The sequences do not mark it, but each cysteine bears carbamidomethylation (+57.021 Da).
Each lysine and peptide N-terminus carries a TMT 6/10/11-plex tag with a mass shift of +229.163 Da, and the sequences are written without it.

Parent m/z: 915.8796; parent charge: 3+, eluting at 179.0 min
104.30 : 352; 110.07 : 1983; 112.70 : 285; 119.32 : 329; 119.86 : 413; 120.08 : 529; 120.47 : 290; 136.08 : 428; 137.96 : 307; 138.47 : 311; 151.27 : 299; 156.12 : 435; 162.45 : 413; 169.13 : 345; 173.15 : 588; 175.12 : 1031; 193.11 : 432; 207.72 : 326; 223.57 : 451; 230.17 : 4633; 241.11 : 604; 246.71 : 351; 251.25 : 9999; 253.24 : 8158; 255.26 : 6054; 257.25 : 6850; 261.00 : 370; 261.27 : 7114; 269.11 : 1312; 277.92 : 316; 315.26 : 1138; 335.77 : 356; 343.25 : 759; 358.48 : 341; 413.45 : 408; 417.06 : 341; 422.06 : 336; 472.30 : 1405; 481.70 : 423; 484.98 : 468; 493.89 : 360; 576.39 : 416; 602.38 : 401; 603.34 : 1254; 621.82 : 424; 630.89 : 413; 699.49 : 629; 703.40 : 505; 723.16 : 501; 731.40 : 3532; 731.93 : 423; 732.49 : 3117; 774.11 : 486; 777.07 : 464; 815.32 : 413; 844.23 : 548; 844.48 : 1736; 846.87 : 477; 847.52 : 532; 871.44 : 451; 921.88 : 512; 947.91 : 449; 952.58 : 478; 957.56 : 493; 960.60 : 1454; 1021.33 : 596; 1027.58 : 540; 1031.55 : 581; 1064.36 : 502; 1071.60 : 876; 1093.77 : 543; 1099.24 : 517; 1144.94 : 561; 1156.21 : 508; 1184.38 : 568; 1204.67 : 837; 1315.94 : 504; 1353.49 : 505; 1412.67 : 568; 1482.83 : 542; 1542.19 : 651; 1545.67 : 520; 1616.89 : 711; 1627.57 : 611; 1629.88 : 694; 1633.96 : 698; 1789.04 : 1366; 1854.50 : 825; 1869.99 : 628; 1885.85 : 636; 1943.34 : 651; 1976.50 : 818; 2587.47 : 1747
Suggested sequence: LEMQIINLKEDLDLSKR
Probability correct: 99%
Chemical formula: C113[13C]12H216N27[15N]3O35S
Matched intensity: 25%
Backbone bonds with an ion: 12 of 16
Organism: Mytilus galloprovincialis
Order not shown by the fragments: L8-K9, E10-D11, L14-K16
Assigned peaks:
mz,ion
175.12,y1
732.49,y4
847.52,y5
960.60,y6
1204.67,y8
1789.04,y11
343.25,b1
472.30,b2
603.34,b3
731.40,b4
844.48,b5
957.56,b6
1071.60,b7
602.38,y3-17
315.26,a1
703.40,a4
230.17,cleaved tag

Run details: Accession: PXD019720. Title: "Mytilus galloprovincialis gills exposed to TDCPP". The sample was obtained from Mytilus galloprovincialis. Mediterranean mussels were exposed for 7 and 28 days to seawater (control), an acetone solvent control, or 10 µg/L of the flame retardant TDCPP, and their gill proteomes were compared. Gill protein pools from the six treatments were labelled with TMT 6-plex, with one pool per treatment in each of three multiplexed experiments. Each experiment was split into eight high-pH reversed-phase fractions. Conditions of this sample: run type: fraction series; material: gills; mixed conditions: control, solvent control (acetone) and TDCPP 10 µg/L at 7 and 28 days; extract: high pH reversed-phase peptide fraction; fraction: fraction 7. Protease for the digest: trypsin. Spectra from LTQ Orbitrap Elite.